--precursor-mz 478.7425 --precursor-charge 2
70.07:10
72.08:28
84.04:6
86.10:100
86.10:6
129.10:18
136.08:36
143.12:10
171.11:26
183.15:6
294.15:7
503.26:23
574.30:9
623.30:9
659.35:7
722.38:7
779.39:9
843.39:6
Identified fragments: 294.15 [y2 +M[Oxidation]K] | 623.30 [y5 +TVE] | 843.39 [y7 +GY] | 171.11 [b2 +IG] | 129.10 [y1-H2O] | 722.38 [y6-CH4SO] | 779.39 [y7-CH4SO] | 143.12 [a2] | 72.08 [imm(V)] | 84.04 [imm(E-H2O)] | 86.10 [imm(L/I)] | 136.08 [imm(Y)]
Proposed peptide: IGYTVEM[Oxidation]K (99%)
Modifications: oxidation on M7; Formula: C42H69N9O14S; Theoretical neutral mass: 955.4685 Da; Matched intensity: 81%; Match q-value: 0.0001; Precursor neutral mass: 955.470 Da

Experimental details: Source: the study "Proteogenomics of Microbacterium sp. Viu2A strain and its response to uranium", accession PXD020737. The sample was obtained from Microbacterium sp. The sample: strain: Viu2A. The digest was prepared with trypsin. Analysis was carried out on Q Exactive HF.